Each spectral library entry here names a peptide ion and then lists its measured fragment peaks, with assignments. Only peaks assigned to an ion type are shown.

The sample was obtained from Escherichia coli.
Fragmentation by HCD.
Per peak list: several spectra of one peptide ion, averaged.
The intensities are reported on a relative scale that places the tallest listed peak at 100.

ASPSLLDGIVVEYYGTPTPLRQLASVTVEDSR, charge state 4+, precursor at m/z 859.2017
(262.151; 50) [y2]
(280.166; 7) [internal PSL-18]
(298.176; 7) [internal PSL]
(328.187; 8) [internal VVE]
(377.181; 7) [y3]
(428.255; 5) [a5]
(438.234; 6) [b5-18]
(456.245; 6) [b5]
(506.223; 10) [y4]
(526.289; 14) [internal PSLLD]
(569.331; 7) [b6]
(583.317; 7) [internal PSLLDG]
(590.320; 7) [y16^3+]
(605.291; 11) [y5]
(706.338; 25) [y6]
(741.378; 5) [b8]
(785.931; 19) [y14^2+]
(805.407; 6) [y7]
(836.460; 15) [y15^2+]
(854.467; 17) [b9]
(875.975; 7) [y16-18^2+]
(876.475; 10) [y16-17^2+]
(884.982; 100) [y16^2+]
(892.439; 16) [y8]
(935.511; 22) [y17^2+]
(953.532; 12) [b10]
(955.014; 19) [y18-18^2+]
(963.481; 14) [y9]
(964.018; 89) [y18^2+]
(1036.548; 19) [y19-18^2+]
(1045.551; 41) [y19^2+]
(1118.077; 10) [y20-18^2+]
(1127.085; 24) [y20^2+]
(1181.642; 13) [b12]
(1182.610; 23) [y21-18^2+]
(1183.095; 17) [y21-17^2+]
(1191.613; 16) [y21^2+]
(1232.131; 7) [y22-18^2+]
(1241.142; 8) [y22^2+]
(1281.660; 5) [y23-18^2+]
(1290.667; 13) [y23^2+]
(1344.702; 6) [b13]
Estimated probability: 0.99

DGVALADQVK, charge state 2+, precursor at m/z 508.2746
(72.081; 100) [immonium V]
(84.045; 6) [immonium Q-17]
(84.081; 12) [immonium K-17]
(86.097; 47) [immonium L/I]
(88.040; 3) [a1]
(101.071; 6) [immonium Q]
(129.102; 28) [y1-18]
(130.086; 9) [y1-17]
(143.118; 10) [internal VA-28]
(145.061; 3) [a2]
(147.113; 15) [y1]
(157.097; 2) [internal GV]
(159.077; 8) [internal AD-28]
(171.113; 5) [internal VA]
(173.056; 13) [b2]
(187.071; 2) [internal AD]
(244.093; 5) [internal DQ]
(244.129; 15) [a3]
(246.181; 5) [y2]
(254.114; 2) [b3-18]
(272.124; 30) [b3]
(300.155; 4) [internal LAD]
(315.130; 9) [internal ADQ]
(325.151; 2) [b4-18]
(343.161; 9) [b4]
(356.229; 3) [y3-18]
(357.213; 5) [y3-17]
(371.193; 2) [internal ALAD]
(374.240; 5) [y3]
(414.199; 3) [internal ADQV]
(428.213; 3) [internal LADQ]
(489.266; 8) [y4]
(560.303; 23) [y5]
(673.387; 20) [y6]
(744.425; 37) [y7]
Estimated probability: 0.99

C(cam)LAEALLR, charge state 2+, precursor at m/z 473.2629
(102.055; 10) [immonium E]
(112.087; 4) [immonium R-17]
(133.043; 19) [a1]
(158.092; 6) [y1-17]
(175.119; 39) [y1]
(246.127; 100) [a2]
(271.176; 6) [y2-17]
(272.125; 7) [internal AEA]
(274.122; 18) [b2]
(288.203; 10) [y2]
(345.159; 10) [b3]
(401.288; 6) [y3]
(601.370; 20) [y5]
(672.404; 74) [y6]
(785.486; 8) [y7]
Estimated probability: 0.99

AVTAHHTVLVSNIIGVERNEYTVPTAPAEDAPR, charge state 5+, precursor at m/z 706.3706
(255.145; 3) [y2-17]
(272.171; 5) [y2]
(315.167; 4) [internal SNI]
(378.188; 48) [y7^2+]
(409.220; 7) [b8^2+]
(413.706; 8) [y8^2+]
(458.237; 11) [y4]
(465.762; 13) [b9^2+]
(480.257; 4) [b5]
(512.757; 29) [y10^2+]
(515.297; 13) [b10^2+]
(549.808; 8) [b11-18^2+]
(558.811; 6) [b11^2+]
(587.276; 17) [y5]
(606.828; 25) [b12-18^2+]
(615.833; 33) [b12^2+]
(617.320; 6) [b6]
(672.376; 37) [b13^2+]
(718.361; 4) [b7]
(728.917; 7) [b14^2+]
(755.369; 100) [y7]
(817.432; 8) [b8]
(826.406; 18) [y8]
(927.453; 15) [y9]
(930.516; 11) [b9]
(1006.499; 11) [y10-18]
(1024.506; 44) [y10]
(1029.586; 10) [b10]
(1071.078; 13) [b20^2+]
(1152.612; 8) [b21^2+]
(1194.133; 30) [b22-18^2+]
(1203.135; 10) [b22^2+]
(1230.658; 8) [b12]
(1244.161; 6) [b23-17^2+]
(1343.741; 5) [b13]
Estimated probability: 0.99

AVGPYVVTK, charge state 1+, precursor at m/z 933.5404
(70.066; 35) [immonium P]
(129.102; 13) [y1-18]
(136.076; 11) [immonium Y]
(147.113; 14) [y1]
(155.081; 16) [internal GP]
(248.160; 28) [y2]
(261.123; 28) [internal PY]
(318.144; 66) [internal GPY]
(347.229; 49) [y3]
(360.192; 35) [internal PYV]
(446.295; 41) [y4]
(459.259; 10) [internal PYVV]
(460.257; 30) [a5]
(488.246; 56) [b5]
(559.324; 66) [a6]
(587.318; 100) [b6]
(658.387; 20) [a7]
(668.373; 9) [b7-18]
(686.383; 16) [b7]
(706.411; 21) [y6]
(763.430; 52) [y7]
Estimated probability: 0.99